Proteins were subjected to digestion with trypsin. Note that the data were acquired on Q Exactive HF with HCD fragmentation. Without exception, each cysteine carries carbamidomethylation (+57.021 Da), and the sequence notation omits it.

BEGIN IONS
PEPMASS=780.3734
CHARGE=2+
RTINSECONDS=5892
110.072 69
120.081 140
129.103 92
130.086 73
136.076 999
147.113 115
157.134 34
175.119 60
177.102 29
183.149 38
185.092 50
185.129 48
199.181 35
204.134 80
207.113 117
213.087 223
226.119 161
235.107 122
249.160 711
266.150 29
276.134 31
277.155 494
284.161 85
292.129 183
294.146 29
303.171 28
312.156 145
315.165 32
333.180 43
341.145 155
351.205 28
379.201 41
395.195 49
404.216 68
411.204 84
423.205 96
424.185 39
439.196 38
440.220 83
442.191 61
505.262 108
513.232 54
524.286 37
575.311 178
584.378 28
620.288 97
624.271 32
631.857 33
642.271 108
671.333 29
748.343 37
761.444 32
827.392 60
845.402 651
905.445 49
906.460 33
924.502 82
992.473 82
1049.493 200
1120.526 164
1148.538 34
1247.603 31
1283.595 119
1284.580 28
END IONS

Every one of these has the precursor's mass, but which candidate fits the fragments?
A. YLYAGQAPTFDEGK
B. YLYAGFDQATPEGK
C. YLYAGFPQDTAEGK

C fits best. Counting the matched b and y ions gives 9 for A, 11 for B and 15 for C.

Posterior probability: 99%
Peak annotations:
* 136.076 = imm(Y)
* 249.160 = a2
* 845.402 = y8
* 277.155 = b2
* 1049.493 = y10
* 292.129 = internal YAG
* 1120.526 = y11
* 226.119 = internal PQ
* 341.145 = internal PQD
* 120.081 = imm(F)
* 235.107 = internal YA
* 1283.595 = y12
* 207.113 = internal YA-28
* 147.113 = y1
* 505.262 = y5
* 642.271 = internal PQDTAE
* 620.288 = y6
* 423.205 = y8^2+
* 129.103 = y1-18
* 440.220 = b3
* 992.473 = y9
* 204.134 = y2
* 130.086 = y1-17
* 404.216 = y4
* 442.191 = internal PQDT
* 827.392 = y8-18
* 513.232 = internal PQDTA
* 333.180 = y3
* 439.196 = internal YAGF
* 748.343 = y7
* 315.165 = y3-18
* 276.134 = internal AGF